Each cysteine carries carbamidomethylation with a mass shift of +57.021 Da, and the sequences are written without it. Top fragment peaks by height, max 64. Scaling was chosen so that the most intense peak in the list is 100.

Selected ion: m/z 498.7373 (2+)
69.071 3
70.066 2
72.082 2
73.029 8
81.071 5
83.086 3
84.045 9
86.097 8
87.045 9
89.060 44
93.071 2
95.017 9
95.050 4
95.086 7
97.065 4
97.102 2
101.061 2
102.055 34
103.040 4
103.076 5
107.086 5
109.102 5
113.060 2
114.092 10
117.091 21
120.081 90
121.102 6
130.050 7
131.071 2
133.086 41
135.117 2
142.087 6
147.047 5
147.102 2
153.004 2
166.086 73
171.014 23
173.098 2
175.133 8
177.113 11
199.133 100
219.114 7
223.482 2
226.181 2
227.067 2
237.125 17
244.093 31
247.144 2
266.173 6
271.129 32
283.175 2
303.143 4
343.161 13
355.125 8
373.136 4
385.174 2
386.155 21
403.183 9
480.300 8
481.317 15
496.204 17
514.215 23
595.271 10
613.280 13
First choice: (+27.99)-LEDQVFAF, 0.85
Molecular formula: C47H65N9O15
Calculated monoisotopic mass: 995.4600 Da
Mass error: +0.0 ppm
Bonds covered: 7 of 7
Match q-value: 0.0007
Organism: Sordaria macrospora
Observed mass: 995.460 Da
Residues the ladder does not order: none
Annotated peaks: immonium V (72.082), immonium E-18 (84.045), immonium L/I (86.097), immonium E (102.055), a_1 (114.092), immonium F (120.081), b_1 (142.087), y_1 (166.086), y_2-18 (219.114), y_2 (237.125), b_2 (271.129), int(DQV) (343.161), int(EDQ-18) (355.125), int(EDQ) (373.136), b_3 (386.155), b_4-18 (496.204), b_4 (514.215), b_5-18 (595.271), b_5 (613.280)

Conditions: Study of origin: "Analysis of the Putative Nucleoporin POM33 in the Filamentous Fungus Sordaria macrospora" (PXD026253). The sample is from Sordaria macrospora. Sample details: material: mycelium; medium: biomalt maize medium (BMM), liquid; time: 3 days growth; extract: anti-TagRFP-T pulldown, in-gel tryptic digest. Protein digestion was performed with trypsin. Data were collected on Q Exactive HF. The software merged each recognised isotope cluster into one peak at charge 1.